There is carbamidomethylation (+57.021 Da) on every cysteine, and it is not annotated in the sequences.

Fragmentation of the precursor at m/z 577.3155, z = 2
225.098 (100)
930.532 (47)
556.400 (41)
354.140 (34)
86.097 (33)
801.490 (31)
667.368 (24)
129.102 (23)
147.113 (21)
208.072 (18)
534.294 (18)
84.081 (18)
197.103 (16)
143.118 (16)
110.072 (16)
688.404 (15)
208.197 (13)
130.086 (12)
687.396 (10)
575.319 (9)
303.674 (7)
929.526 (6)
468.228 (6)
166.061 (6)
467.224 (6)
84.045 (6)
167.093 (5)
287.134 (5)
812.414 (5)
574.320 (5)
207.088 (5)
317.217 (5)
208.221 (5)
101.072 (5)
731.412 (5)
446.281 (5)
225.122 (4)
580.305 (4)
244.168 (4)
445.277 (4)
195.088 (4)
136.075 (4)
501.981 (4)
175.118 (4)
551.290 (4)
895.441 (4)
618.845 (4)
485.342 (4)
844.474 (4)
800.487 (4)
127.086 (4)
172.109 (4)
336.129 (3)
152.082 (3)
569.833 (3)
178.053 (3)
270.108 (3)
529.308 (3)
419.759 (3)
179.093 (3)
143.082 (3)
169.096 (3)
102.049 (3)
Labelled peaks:
147.113,y1 +K
317.217,y3 +GL
445.277,y4 +Q
574.320,y5 +E
687.396,y6 +I
800.487,y7 +I
929.526,y8 +E
225.098,b2 +SH
354.140,b3 +E
467.224,b4 +I
580.305,b5 +I
129.102,y1-H2O
130.086,y1-NH3
207.088,b2-H2O
336.129,b3-H2O
197.103,a2
84.045,E-H2O immonium
84.081,K-NH3 immonium
86.097,L/I immonium
101.072,Q immonium
110.072,H immonium
Top hit: SHEIIEQGLK (prob. 99%)
Mods: none
Molecular formula: C50H84N14O17
Calculated mass: 1152.6139 Da
Mass error: +2.2 ppm
Bonds covered: 7 of 9
Residues whose order the peaks leave open: S1-H2, G8-L9

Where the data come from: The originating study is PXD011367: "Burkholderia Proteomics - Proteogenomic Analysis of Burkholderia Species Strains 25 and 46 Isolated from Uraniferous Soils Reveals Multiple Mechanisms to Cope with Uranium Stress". Species of origin: Burkholderia sp. H5.7(2011). Conditions of this sample: strain: SRS-46; genome: SAMN08567954; material: cells; treatment: uranyl nitrate; dose: 1000 µM uranium; time: 1 day; medium: 4 M medium with 0.04% yeast extract. The peptides come from proteins digested with trypsin. Instrument = Q Exactive.